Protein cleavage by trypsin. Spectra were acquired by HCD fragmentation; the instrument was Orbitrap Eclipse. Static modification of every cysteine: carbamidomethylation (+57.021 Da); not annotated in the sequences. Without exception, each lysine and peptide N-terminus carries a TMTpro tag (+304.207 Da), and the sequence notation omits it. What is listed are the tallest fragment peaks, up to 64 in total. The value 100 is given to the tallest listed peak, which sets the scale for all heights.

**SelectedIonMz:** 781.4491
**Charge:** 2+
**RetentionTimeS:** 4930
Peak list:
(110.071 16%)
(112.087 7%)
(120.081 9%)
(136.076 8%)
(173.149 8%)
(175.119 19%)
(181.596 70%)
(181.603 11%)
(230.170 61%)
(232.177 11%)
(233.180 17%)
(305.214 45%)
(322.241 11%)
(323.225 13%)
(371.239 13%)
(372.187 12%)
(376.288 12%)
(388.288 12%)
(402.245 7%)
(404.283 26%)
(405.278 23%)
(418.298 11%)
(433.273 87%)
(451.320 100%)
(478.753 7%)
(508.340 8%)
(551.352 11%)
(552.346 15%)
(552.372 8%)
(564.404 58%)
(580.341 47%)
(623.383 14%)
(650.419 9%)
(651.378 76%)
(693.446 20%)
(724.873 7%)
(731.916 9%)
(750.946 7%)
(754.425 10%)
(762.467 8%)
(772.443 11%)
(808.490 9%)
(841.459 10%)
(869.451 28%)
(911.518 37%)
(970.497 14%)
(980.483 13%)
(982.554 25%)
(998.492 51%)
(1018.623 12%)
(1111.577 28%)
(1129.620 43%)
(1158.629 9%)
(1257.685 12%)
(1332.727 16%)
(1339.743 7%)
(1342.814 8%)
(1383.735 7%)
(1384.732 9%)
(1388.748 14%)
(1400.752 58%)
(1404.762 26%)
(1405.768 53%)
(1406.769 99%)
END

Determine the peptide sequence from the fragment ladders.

Precursor m/z 781.4491 at 2+ works out to 1560.884 Da neutral mass.

y-ion ladder, read starting at the C-terminus, from H2O plus a proton (19.018):
y1 451.320: +432.302 = K(+304.21)
y2 564.404: +113.084 = L/I
y3 693.446: +129.042 = E
y5 911.518: +218.072 = possibly A + M(+15.99), or M + S (order not shown)
y6 982.554: +71.036 = A
y7 1129.620: +147.066 = F
MH+ minus the last y ion: 432.27 = Q with the terminal +304.21

b series, read from the N-terminus, beginning at a proton (1.007):
b1 433.273: +432.266 = Q with the terminal +304.21
b2 580.341: +147.068 = F
b3 651.378: +71.037 = A
b5 869.451: +218.073 = possibly A + M(+15.99), or M + S (order not shown)
b6 998.492: +129.041 = E
b7 1111.577: +113.085 = L/I
From the end of the b ladder to the whole peptide (MH+, less water): 432.30 = K(+304.21)

Putting the steps together: QFA<gap 218.073>ELK. This is not a full sequence. Leu and Ile weigh the same, so both are written L.

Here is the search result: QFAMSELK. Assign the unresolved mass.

218.073 Da is MS, whose residues add up to 218.073.
Peptide mass: 1560.883 Da (calculated).

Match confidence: very high
Fragment assignments: {"Imm-F": 120.081, "tag ion": 305.214, "a1": 405.278, "b1": 433.273, "y1": 451.320, "a2": 552.346, "y2": 564.404, "b2": 580.341, "a3": 623.383, "b3": 651.378, "y3": 693.446, "y4-H2O": 762.467, "p-H2O^2": 772.443, "a5": 841.459, "b5": 869.451, "y5": 911.518, "a6": 970.497, "b6-H2O": 980.483, "y6": 982.554, "b6": 998.492, "b7": 1111.577, "y7": 1129.620}